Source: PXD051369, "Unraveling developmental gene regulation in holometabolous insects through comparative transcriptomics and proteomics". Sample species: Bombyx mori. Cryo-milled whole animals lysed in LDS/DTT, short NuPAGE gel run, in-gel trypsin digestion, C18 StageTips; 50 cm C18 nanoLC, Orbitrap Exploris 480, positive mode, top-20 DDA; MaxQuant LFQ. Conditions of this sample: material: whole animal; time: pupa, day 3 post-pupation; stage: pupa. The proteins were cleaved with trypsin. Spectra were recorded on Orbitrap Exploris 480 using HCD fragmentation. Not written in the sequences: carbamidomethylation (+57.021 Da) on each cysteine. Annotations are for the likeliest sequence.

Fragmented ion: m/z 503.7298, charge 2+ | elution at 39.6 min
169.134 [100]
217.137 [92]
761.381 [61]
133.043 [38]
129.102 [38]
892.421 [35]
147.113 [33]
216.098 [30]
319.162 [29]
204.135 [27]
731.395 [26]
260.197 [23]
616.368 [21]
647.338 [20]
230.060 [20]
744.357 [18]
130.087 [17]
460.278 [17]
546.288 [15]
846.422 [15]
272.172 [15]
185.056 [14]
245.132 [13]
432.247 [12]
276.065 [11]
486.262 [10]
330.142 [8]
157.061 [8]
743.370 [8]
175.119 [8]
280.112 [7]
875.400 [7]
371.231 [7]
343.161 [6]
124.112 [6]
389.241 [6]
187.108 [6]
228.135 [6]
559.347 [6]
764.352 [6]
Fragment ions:
mz,ion
129.102,y1-H2O
130.087,y1-NH3
133.043,a1
147.113,y1
228.135,int(GVA)
260.197,y2
276.065,b2
343.161,int(N(+0.98)GVA)
371.231,y3-H2O
389.241,y3
460.278,y4
559.347,y5
616.368,y6
731.395,y7
846.422,y8
Possible sequences:
1. CDN(+0.98)GVAELK	99%
Modified residues: deamidation on N3
Chemical formula: C40H67N11O17S
Theoretical neutral mass: 1005.4437 Da
Explained intensity: 32%
Bond coverage: 8 of 8
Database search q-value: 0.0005
Species: Bombyx mori